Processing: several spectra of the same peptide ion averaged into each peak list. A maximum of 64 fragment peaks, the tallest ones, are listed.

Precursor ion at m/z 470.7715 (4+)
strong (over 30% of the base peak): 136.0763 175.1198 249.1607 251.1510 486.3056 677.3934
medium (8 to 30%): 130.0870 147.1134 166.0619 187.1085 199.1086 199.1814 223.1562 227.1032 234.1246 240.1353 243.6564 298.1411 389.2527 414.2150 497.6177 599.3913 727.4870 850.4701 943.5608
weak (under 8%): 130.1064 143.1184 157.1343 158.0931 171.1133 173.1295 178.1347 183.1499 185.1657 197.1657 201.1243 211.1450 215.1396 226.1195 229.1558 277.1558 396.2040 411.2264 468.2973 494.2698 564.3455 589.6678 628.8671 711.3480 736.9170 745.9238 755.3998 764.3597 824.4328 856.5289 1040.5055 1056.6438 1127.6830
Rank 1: LYLHPEALSEKLPTLR (near certain)
Chemical formula: C87H142N22O24; Theoretical neutral mass: 1879.0567 Da; Intensity explained: 78%; Backbone bonds with an ion: 14 of 15; From protein: L-seryl-tRNA(Sec) selenium transferase (selA, P0A821); Protein's organism: Escherichia coli; Residues whose order the peaks leave open: T14-L15
Annotated peaks: 136.0763 -> Y immonium; 158.0931 -> y1-NH3; 171.1133 -> PT-CO internal; 173.1295 -> LS-CO internal; 175.1198 -> y1; 183.1499 -> LP-CO internal; 199.1086 -> PT internal; 201.1243 -> LS internal; 211.1450 -> LP internal; 215.1396 -> TL internal; 223.1562 -> LH-CO internal; 227.1032 -> PE internal; 243.6564 -> y4++; 249.1607 -> a2; 251.1510 -> LH internal; 277.1558 -> b2; 298.1411 -> PEA internal; 389.2527 -> y3; 411.2264 -> PEAL internal; 414.2150 -> YLH internal; 468.2973 -> y4-H2O; 486.3056 -> y4; 497.6177 -> y13+++; 564.3455 -> y10++; 589.6678 -> y15+++; 599.3913 -> y5; 628.8671 -> y11++; 677.3934 -> y12++; 727.4870 -> y6; 736.9170 -> y13-H2O++; 745.9238 -> y13++; 824.4328 -> b7; 856.5289 -> y7; 943.5608 -> y8; 1056.6438 -> y9; 1127.6830 -> y10

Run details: Derived from Escherichia coli. Fragmentation method: HCD.